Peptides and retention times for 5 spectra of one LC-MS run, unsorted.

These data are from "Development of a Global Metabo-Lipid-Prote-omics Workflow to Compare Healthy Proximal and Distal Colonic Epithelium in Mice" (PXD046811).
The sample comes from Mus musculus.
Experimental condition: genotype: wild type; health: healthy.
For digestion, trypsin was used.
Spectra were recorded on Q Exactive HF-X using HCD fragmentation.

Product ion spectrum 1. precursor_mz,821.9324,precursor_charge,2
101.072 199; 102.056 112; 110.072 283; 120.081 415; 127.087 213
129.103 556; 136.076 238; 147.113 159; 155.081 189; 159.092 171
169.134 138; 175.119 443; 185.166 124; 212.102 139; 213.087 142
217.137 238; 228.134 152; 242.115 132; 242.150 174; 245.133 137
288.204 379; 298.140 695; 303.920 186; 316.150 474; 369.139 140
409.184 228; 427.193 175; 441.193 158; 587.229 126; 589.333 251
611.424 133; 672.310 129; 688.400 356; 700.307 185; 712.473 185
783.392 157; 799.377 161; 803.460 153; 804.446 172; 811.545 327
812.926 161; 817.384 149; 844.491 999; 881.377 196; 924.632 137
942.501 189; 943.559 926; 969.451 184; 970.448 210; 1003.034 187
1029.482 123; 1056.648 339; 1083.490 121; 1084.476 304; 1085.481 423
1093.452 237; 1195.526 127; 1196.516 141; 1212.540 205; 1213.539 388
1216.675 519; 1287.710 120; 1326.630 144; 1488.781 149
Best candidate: GPSGGAC[Carbamidomethyl]IVGVVTELAR, almost certain
Annotated peaks: 844.491 y8, 943.559 y9, 1216.675 y11, 175.119 y1, 688.400 y6, 1056.648 y10, 589.333 y5, 409.184 b6-H2O, 127.087 a2, 155.081 b2, 700.307 b8, 427.193 b6, 799.377 b9, 812.926 p-H2O 2+, 1488.781 y15, 242.115 b3, 672.310 a8, 587.229 b7, 1287.710 y12, 102.056 E immonium
Recorded at 101.6 min

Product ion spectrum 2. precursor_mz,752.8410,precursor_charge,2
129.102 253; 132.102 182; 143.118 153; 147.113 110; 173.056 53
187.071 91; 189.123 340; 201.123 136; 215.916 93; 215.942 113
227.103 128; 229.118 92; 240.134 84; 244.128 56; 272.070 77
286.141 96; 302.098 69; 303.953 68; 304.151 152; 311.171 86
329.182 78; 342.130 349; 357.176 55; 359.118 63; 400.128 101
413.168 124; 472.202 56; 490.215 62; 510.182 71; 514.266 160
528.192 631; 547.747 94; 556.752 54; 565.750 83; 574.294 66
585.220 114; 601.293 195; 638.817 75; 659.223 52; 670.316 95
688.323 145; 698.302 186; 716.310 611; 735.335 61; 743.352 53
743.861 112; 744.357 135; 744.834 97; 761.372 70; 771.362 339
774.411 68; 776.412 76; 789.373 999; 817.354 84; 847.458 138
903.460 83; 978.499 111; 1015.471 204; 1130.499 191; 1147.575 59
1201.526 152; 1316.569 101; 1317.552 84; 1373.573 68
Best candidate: KAEGGASSTPEDADGI, almost certain
Annotated peaks: 789.373 b9, 528.192 int PEDAD, 716.310 y7, 342.130 int PED, 189.123 y2, 771.362 b9-H2O, 1015.471 b11, 601.293 b7, 1130.499 b12, 698.302 y7-H2O, 132.102 y1, 514.266 b6, 304.151 y3, 1201.526 b13, 688.323 b8, 227.103 int PE, 413.168 int PEDA, 1316.569 b14, 286.141 y3-H2O, 670.316 b8-H2O, 187.071 int EG, 311.171 b3-H2O, 817.354 y8, 565.750 b12 2+, 329.182 b3, 302.098 int DAD, 1373.573 b15, 359.118 int DADG, 490.215 y5, 472.202 y5-H2O, 357.176 y4-H2O, 556.752 b12-H2O 2+, 173.056 int DG
Recorded at 43.3 min

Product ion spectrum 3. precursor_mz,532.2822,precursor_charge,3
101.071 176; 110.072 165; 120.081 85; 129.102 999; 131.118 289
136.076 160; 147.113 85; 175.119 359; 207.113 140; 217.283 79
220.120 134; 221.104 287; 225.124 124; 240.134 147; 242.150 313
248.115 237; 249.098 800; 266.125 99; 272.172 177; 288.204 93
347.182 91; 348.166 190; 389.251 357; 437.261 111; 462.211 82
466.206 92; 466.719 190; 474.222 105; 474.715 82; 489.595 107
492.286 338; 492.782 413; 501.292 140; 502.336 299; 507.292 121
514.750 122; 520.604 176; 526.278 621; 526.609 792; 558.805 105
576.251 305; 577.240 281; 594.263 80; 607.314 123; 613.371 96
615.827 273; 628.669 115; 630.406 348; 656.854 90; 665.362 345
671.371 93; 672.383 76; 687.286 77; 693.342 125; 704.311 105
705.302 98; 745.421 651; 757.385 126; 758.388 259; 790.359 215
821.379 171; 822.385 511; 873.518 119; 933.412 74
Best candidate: QHVNDQKDQLTLR, almost certain
Annotated peaks: 249.098 b2-NH3, 526.609 p-NH3 3+, 745.421 y6, 526.278 p-H2O 3+, 492.782 y8-NH3 2+, 175.119 y1, 389.251 y3, 665.362 y11 2+, 492.286 y8-H2O 2+, 242.150 int QL, 576.251 b5-H2O, 502.336 y4, 577.240 b5-NH3, 615.827 y10 2+, 248.115 b2-H2O, 348.166 b3-NH3, 101.071 a1, 110.072 H immonium, 501.292 y8 2+, 607.314 y10-NH3 2+, 873.518 y7, 437.261 y7 2+, 489.595 y12 3+, 474.222 b8-H2O 2+, 558.805 y9 2+, 704.311 b6-H2O, 266.125 b2, 705.302 b6-NH3, 613.371 y5-NH3, 288.204 y2, 466.206 int HVND, 347.182 b3-H2O, 656.854 y11-NH3 2+, 474.715 b8-NH3 2+, 462.211 b4-NH3, 594.263 b5
Recorded at 36.6 min

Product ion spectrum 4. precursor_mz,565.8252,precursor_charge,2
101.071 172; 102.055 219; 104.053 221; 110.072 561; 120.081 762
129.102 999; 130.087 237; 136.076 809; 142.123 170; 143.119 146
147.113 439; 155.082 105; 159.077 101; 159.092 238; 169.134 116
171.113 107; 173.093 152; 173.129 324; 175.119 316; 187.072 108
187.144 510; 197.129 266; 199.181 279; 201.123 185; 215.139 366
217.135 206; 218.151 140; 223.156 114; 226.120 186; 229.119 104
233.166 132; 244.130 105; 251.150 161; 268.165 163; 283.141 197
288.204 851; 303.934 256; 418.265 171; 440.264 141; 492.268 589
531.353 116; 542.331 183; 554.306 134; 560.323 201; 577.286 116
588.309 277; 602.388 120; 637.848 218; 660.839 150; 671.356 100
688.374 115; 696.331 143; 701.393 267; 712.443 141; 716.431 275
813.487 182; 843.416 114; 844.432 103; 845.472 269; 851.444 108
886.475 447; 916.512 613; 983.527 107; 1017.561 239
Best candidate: LTAENALSLAK, almost certain
Annotated peaks: 129.102 y1-H2O, 916.512 y9, 187.144 a2, 147.113 y1, 215.139 b2, 716.431 y7, 845.472 y8, 197.129 b2-H2O, 1017.561 y10, 130.087 y1-NH3, 102.055 E immonium, 201.123 y2-NH3, 418.265 y4, 268.165 b3-H2O, 218.151 y2, 602.388 y6, 531.353 y5
Probable co-eluting peptide: FPGQLNADLR [z=2] - 175.119 y1, 288.204 y2, 588.309 y5, 701.393 y6, 886.475 y8, 983.527 y9
Recorded at 70.3 min

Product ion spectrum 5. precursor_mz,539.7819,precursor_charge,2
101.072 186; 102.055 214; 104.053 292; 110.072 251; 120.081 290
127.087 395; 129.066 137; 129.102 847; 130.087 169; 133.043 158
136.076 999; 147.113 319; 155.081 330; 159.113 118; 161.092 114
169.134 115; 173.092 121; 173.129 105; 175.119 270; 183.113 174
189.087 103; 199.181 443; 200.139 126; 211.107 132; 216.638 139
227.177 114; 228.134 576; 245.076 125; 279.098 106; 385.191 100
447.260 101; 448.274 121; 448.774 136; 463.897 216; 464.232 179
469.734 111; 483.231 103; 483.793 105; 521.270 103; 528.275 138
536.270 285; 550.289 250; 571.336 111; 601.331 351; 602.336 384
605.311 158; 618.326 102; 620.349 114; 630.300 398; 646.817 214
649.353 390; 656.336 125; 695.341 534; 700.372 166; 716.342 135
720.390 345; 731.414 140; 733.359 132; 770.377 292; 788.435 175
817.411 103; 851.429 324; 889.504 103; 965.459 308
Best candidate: LNMALSSSQK, almost certain
Annotated peaks: 129.102 y1-H2O, 228.134 b2, 649.353 y6, 720.390 y7, 851.429 y8, 147.113 y1, 104.053 M immonium, 536.270 y5, 101.072 Q immonium, 130.087 y1-NH3, 211.107 b2-NH3, 200.139 a2
Recorded at 48.6 min